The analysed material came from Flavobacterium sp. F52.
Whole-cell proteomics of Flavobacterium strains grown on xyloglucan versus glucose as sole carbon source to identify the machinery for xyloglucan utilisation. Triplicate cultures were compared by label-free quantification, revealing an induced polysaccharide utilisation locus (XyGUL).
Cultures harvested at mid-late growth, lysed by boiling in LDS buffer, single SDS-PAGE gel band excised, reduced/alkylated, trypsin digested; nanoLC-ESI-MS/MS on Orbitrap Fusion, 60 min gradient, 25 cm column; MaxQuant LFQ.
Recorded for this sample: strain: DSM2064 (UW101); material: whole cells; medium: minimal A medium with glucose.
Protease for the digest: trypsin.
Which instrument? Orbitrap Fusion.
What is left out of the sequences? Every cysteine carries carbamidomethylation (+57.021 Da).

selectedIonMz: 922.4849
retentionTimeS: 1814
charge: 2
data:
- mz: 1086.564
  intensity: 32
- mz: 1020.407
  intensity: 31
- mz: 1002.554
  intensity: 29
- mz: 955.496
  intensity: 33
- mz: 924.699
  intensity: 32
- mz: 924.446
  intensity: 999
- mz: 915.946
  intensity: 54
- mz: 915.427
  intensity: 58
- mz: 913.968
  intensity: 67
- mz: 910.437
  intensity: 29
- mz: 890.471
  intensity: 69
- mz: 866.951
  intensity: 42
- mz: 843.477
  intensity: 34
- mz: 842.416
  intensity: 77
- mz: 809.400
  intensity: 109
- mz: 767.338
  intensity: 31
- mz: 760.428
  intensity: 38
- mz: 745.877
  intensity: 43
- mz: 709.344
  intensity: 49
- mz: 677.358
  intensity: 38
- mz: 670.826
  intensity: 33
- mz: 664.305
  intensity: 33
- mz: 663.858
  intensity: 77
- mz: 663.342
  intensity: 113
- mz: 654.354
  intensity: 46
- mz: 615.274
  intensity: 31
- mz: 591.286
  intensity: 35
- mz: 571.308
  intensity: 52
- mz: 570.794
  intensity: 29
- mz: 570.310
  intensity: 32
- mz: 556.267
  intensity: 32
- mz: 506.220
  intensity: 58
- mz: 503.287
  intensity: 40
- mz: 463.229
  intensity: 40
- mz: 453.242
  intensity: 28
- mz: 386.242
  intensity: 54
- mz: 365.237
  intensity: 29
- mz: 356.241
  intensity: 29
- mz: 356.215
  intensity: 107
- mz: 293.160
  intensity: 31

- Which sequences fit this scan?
  LLEYWHIEKESIQR
Confidence: firm

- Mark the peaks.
  356.215 -> b3, 503.287 -> y4, 570.310 -> y9(2+), 663.342 -> y10(2+), 760.428 -> y6, 809.400 -> y12(2+), 842.416 -> b6, 913.968 -> p-NH3(2+), 955.496 -> b7, 1002.554 -> y8

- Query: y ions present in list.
  y4, y6, y8, y9, y10 and y12.

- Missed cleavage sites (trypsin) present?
  Count: 1. Location: after K9.